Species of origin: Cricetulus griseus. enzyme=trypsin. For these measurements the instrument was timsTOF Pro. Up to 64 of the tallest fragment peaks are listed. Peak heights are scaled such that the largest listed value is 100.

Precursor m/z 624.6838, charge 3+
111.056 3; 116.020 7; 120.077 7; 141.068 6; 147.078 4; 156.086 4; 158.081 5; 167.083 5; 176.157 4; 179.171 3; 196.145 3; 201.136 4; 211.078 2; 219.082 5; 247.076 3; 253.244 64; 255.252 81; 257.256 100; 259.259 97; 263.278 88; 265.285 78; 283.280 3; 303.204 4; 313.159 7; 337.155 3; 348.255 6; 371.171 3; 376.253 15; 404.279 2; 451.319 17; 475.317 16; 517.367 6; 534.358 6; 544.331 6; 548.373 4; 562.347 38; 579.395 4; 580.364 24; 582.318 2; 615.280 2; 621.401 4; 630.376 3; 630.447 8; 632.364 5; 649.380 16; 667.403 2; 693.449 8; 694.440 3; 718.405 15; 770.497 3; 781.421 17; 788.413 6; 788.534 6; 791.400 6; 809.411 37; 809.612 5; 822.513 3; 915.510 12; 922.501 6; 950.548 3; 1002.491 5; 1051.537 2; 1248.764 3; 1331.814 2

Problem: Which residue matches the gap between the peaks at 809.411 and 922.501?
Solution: For a gap of 113.090, the match is leucine or isoleucine (L/I), with residue mass 113.084.

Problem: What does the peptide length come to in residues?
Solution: Length: 11 residues.

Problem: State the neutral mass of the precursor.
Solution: Computed: 1871.030 Da. Method: (m/z − 1.00728) × 3.

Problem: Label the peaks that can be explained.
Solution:
ion	m/z
y1	451.319
y2	580.364
y3	693.449
y5	950.548
b1	376.253
b2	475.317
b3	562.347
b4	649.380
b5	809.411
b6	922.501
b7	1051.537
b3-H2O	544.331
b5-H2O	791.400
a1	348.255
a3	534.358
a5	781.421

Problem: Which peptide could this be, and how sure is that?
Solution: [TMTpro]-AVSSC[Carbamidomethyl]LEQLEK[TMTpro]
Estimated confidence: almost certain

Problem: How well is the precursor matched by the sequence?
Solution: Error in ppm: -1.3 (calculated m/z 624.6846).